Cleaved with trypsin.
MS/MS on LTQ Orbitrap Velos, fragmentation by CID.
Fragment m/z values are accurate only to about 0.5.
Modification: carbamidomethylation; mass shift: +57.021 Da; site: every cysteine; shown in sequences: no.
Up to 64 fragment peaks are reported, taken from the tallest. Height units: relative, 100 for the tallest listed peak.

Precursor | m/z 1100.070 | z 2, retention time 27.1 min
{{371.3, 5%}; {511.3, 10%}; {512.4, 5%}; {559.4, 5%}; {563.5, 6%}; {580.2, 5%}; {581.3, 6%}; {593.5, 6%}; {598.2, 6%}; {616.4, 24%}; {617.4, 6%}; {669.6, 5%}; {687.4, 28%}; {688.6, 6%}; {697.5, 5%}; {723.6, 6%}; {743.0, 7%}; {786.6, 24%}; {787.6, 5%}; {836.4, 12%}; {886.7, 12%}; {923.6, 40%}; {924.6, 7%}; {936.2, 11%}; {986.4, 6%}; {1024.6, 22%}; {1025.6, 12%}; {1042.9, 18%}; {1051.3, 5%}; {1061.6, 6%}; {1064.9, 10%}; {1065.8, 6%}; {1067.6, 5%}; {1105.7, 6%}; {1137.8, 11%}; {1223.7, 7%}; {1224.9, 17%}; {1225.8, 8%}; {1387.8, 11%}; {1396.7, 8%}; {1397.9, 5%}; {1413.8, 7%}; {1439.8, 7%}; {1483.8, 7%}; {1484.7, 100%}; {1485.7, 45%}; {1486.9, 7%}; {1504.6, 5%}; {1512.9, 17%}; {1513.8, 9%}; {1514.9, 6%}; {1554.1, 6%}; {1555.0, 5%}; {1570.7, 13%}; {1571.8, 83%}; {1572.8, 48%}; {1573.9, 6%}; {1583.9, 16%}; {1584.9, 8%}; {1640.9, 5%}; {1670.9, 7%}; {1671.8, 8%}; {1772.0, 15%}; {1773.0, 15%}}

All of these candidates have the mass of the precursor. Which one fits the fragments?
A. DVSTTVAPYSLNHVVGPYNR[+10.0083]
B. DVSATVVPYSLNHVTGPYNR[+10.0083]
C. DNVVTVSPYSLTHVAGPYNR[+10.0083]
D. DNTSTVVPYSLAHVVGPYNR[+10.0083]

Final answer: C, DNVVTVSPYSLTHVAGPYNR[+10.0083]. b and y ions with a match: 8 for A, 6 for B, 22 for C and 8 for D.

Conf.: 0.99
What each peak is: 511.3: b5-18, 559.4: y4, 616.4: y5, 617.4: y5 isotope, 687.4: y6, 697.5: b7-18, 743.0: y13^2, 786.6: y7 or y14^2, 836.4: y15^2, 886.7: y16^2, 923.6: y8, 924.6: y8 isotope, 936.2: y17^2, 1024.6: y9, 1025.6: y9 isotope, 1042.9: y19^2, 1137.8: y10, 1224.9: y11, 1225.8: y11 isotope, 1387.8: y12, 1396.7: b13-17, 1397.9: b13-17 isotope, 1413.8: b13, 1484.7: y13, 1485.7: y13 isotope, 1512.9: b14, 1513.8: b14 isotope, 1571.8: y14, 1572.8: y14 isotope, 1583.9: b15, 1584.9: b15 isotope, 1640.9: b16, 1670.9: y15, 1671.8: y15 isotope, 1772.0: y16, 1773.0: y16 isotope